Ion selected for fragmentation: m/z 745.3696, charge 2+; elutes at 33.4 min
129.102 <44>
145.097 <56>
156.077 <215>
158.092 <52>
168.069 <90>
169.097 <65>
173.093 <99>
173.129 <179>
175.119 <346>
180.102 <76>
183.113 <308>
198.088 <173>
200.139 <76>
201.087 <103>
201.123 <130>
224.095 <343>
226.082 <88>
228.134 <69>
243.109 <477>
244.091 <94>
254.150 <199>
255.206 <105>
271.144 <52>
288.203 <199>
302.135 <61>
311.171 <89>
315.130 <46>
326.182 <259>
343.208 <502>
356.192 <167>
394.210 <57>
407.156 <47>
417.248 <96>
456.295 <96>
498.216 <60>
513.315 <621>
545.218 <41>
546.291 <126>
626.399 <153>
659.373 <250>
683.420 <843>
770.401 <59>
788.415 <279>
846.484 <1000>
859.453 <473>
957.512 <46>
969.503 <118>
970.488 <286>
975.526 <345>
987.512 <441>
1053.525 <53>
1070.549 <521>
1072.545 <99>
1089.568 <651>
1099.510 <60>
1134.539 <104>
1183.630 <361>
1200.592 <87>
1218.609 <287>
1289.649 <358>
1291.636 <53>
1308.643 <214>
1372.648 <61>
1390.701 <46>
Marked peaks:
| m/z | ion |
|---|---|
| 175.119 | y1 +R |
| 288.203 | y2 +L |
| 417.248 | y3 +E |
| 546.291 | y4 +E |
| 659.373 | y5 +I |
| 788.415 | y6 +E |
| 859.453 | y7 +A |
| 987.512 | y8 +Q |
| 1134.539 | y9 +M(+15.99) |
| 243.109 | b2 +(+57.02)-AN |
| 356.192 | b3 +L |
| 158.092 | y1-NH3 |
| 770.401 | y6-H2O |
| 969.503 | y8-H2O |
| 970.488 | y8-NH3 |
| 1070.549 | y9-CH4SO |
| 1183.630 | y10-CH4SO |
| 226.082 | b2-NH3 |
Match: (+57.02)-ANLM(+15.99)QAEIEELR - 65% or anything else - 35%
Observed mass: 1488.725 Da

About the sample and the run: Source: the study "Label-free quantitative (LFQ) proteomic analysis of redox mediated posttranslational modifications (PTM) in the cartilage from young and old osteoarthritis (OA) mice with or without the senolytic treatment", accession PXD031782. The sample comes from Mus musculus. Recorded for this sample: strain: C57BL/6; material: knee joint cartilage; health: osteoarthritis (anterior cruciate ligament transection). Proteolytic enzyme: trypsin. The instrument was Q Exactive HF.